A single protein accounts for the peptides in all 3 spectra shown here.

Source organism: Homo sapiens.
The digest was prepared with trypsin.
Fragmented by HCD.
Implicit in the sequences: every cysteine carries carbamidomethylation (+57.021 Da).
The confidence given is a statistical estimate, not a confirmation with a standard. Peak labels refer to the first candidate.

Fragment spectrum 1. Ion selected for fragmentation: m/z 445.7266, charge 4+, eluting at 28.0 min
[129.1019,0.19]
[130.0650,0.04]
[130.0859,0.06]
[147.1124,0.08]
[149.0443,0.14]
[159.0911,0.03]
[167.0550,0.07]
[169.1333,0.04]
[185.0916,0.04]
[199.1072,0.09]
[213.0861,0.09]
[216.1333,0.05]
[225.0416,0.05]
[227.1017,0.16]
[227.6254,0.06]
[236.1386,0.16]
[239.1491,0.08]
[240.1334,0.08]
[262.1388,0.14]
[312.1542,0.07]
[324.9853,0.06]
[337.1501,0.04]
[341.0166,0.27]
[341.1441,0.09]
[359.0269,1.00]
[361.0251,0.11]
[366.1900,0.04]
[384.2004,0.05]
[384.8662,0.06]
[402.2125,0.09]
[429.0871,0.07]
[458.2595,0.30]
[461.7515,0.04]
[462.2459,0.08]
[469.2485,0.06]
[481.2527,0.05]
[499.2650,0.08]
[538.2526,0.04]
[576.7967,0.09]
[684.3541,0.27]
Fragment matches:
147.1124	y1
262.1388	y2
458.2595	y4
684.3541	y6
576.7967	y10^2+
384.8662	y10^3+
216.1333	b2
402.2125	b3
499.2650	b4
129.1019	y1-H2O
130.0859	y1-NH3
461.7515	y8-H2O^2+
462.2459	y8-NH3^2+
199.1072	b2-NH3
384.2004	b3-H2O
481.2527	b4-H2O
312.1542	PVD internal
341.1441	PDQ internal
538.2526	PEPVD internal
159.0911	W immonium
Putative IDs:
#1 KSWPEPDQKPEPVDK - confident, 99%

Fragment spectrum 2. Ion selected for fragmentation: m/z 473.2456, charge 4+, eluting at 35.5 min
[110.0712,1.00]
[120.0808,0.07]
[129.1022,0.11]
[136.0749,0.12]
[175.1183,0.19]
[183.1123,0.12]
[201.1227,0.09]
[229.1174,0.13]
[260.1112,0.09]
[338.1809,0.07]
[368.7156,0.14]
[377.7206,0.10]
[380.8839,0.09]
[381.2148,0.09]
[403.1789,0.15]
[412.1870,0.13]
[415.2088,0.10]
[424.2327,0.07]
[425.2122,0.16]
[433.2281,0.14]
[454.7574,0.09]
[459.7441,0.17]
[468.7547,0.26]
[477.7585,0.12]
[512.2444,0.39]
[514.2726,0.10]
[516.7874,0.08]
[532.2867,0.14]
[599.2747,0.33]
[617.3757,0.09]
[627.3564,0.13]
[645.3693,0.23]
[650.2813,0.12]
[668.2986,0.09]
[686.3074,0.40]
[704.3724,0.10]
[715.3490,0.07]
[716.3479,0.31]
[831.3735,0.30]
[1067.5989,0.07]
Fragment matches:
175.1183	y1
338.1809	y2
425.2122	y3
512.2444	y4
599.2747	y5
686.3074	y6
412.1870	y7^2+
532.2867	b4
645.3693	b5
477.7585	b8^2+
1067.5989	b9
668.2986	y6-H2O
403.1789	y7-H2O^2+
415.2088	b3-H2O
514.2726	b4-H2O
627.3564	b5-H2O
468.7547	b8-H2O^2+
617.3757	a5
110.0712	H immonium
120.0808	F immonium
136.0749	Y immonium
Putative IDs:
#1 EFRVLHTALHSSSSYR - confident, 99%

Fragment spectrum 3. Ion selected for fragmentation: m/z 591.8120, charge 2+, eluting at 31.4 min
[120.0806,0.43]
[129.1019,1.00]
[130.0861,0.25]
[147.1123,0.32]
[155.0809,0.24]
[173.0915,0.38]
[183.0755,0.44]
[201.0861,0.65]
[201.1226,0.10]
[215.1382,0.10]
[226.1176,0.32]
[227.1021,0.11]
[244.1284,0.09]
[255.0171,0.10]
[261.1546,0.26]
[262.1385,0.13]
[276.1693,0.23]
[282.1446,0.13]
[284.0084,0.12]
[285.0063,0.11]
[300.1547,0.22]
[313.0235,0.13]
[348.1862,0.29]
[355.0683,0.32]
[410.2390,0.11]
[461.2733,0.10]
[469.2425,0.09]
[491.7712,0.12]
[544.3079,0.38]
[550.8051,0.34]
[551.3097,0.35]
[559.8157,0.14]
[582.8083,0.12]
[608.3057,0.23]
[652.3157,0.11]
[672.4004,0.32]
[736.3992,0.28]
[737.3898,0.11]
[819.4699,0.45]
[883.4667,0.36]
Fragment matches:
147.1123	y1
261.1546	y2
348.1862	y3
461.2733	y4
608.3057	y5
736.3992	y6
883.4667	y7
491.7712	y8^2+
201.0861	b2
300.1547	b3
129.1019	y1-H2O
130.0861	y1-NH3
244.1284	y2-NH3
544.3079	y5-CH4SO
672.4004	y6-CH4SO
819.4699	y7-CH4SO
183.0755	b2-H2O
282.1446	b3-H2O
173.0915	a2
559.8157	p-CH4SO^2+
582.8083	p-H2O^2+
201.1226	LS internal
276.1693	FK internal
120.0806	F immonium
Putative IDs:
#1 EAVFKM[+15.9949]LSNK - confident, 99%

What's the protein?
Ubiquitin-like protein 7 (UBL7, Q96S82).

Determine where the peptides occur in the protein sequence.
KSWPEPDQKPEPVDK (92-106), EFRVLHTALHSSSSYR (112-127), EAVFKMLSNK (128-137).

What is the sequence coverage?
covered=41; length=380 residues; coverage=11%